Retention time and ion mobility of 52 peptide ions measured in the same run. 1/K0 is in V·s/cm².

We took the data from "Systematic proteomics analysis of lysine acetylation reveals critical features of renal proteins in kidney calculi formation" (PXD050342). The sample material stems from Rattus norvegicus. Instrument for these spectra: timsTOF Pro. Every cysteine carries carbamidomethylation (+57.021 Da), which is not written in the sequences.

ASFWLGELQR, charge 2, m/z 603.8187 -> 1/K0 0.927, RT 66.2 min
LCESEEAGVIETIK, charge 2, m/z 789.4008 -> 1/K0 1.046, RT 44.8 min
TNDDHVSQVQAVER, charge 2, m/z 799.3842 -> 1/K0 1.038, RT 12.9 min
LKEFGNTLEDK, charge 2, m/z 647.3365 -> 1/K0 0.985, RT 21.3 min
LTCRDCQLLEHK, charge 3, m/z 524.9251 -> 1/K0 0.813, RT 15.2 min
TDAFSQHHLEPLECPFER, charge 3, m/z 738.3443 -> 1/K0 0.922, RT 47.1 min
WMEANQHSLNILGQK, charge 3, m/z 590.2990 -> 1/K0 0.806, RT 48.2 min
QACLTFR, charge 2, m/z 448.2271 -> 1/K0 0.823, RT 25.0 min
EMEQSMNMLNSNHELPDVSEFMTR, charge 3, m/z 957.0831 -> 1/K0 1.038, RT 75.3 min
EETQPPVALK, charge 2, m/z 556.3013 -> 1/K0 0.892, RT 24.5 min
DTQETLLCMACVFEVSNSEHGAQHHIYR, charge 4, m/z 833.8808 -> 1/K0 1.027, RT 71.9 min
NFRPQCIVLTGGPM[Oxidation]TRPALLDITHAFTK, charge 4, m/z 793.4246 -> 1/K0 1.029, RT 73.8 min
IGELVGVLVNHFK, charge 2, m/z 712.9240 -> 1/K0 1.083, RT 73.3 min
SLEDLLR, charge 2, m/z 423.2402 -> 1/K0 0.796, RT 54.7 min
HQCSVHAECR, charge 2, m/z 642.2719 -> 1/K0 0.968, RT 6.3 min
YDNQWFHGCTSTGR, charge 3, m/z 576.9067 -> 1/K0 0.857, RT 29.9 min
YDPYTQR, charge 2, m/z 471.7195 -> 1/K0 0.827, RT 11.8 min
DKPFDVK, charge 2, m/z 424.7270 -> 1/K0 0.794, RT 13.7 min
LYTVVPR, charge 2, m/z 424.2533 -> 1/K0 0.796, RT 30.0 min
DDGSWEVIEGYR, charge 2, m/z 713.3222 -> 1/K0 0.973, RT 56.7 min
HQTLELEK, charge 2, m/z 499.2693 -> 1/K0 0.876, RT 12.6 min
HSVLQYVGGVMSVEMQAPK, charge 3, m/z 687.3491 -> 1/K0 1.025, RT 71.2 min
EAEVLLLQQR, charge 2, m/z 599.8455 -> 1/K0 0.922, RT 46.6 min
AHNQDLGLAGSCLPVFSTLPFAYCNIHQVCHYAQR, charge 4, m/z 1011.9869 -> 1/K0 1.227, RT 78.1 min
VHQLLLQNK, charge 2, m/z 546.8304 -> 1/K0 0.900, RT 17.8 min
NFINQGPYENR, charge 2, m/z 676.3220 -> 1/K0 0.969, RT 30.2 min
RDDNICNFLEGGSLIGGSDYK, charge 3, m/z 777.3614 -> 1/K0 0.932, RT 70.4 min
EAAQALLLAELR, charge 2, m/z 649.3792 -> 1/K0 0.991, RT 72.0 min
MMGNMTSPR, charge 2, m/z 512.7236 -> 1/K0 0.891, RT 16.5 min
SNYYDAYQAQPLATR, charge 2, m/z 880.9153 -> 1/K0 1.098, RT 37.3 min
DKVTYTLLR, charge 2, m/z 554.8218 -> 1/K0 0.914, RT 33.4 min
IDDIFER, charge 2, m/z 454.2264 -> 1/K0 0.809, RT 38.2 min
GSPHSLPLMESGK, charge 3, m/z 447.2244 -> 1/K0 0.789, RT 27.2 min
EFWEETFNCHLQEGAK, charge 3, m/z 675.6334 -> 1/K0 0.901, RT 54.4 min
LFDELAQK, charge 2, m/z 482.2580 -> 1/K0 0.843, RT 36.6 min
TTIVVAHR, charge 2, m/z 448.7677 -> 1/K0 0.843, RT 10.7 min
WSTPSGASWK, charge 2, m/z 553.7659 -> 1/K0 0.876, RT 34.8 min
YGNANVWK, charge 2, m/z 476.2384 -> 1/K0 0.833, RT 20.3 min
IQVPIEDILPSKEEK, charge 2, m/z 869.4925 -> 1/K0 1.126, RT 61.7 min
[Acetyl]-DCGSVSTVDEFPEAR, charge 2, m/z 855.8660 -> 1/K0 1.080, RT 41.9 min
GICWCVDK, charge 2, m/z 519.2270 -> 1/K0 0.852, RT 36.4 min
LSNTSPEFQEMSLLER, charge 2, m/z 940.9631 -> 1/K0 1.156, RT 65.8 min
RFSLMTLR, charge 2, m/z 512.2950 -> 1/K0 0.889, RT 44.0 min
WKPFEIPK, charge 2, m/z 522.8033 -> 1/K0 0.876, RT 46.4 min
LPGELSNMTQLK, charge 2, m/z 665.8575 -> 1/K0 0.990, RT 57.5 min
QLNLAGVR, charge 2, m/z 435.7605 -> 1/K0 0.806, RT 29.8 min
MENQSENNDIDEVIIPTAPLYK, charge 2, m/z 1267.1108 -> 1/K0 1.322, RT 73.8 min
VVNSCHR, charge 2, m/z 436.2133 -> 1/K0 0.796, RT 4.4 min
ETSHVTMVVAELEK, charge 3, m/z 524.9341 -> 1/K0 0.794, RT 46.0 min
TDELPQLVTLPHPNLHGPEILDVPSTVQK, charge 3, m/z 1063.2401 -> 1/K0 1.136, RT 77.7 min
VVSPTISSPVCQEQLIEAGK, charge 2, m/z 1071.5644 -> 1/K0 1.237, RT 56.4 min
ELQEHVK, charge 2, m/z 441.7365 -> 1/K0 0.818, RT 7.4 min